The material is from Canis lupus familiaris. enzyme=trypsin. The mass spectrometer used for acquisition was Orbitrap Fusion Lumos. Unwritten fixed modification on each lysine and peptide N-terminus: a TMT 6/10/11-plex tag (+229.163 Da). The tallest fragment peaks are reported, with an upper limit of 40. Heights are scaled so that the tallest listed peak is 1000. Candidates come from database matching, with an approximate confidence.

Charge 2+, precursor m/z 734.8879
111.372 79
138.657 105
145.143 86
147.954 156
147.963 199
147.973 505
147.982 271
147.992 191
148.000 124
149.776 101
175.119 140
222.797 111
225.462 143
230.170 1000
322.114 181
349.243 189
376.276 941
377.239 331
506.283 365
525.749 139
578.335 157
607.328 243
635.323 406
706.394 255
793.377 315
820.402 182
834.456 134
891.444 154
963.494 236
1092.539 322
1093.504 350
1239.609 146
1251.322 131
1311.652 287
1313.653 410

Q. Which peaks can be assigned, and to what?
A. {"y1": 376.276, "y3": 578.335, "y5": 706.394, "y6": 834.456, "y7": 963.494, "y8": 1092.539, "b1": 377.239, "b2": 506.283, "b3": 635.323, "b5": 820.402, "b6": 891.444, "b8": 1093.504, "a1": 349.243, "a3": 607.328, "whole tag": 230.170}

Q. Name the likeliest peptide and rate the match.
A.
- FEEQGASDK: secure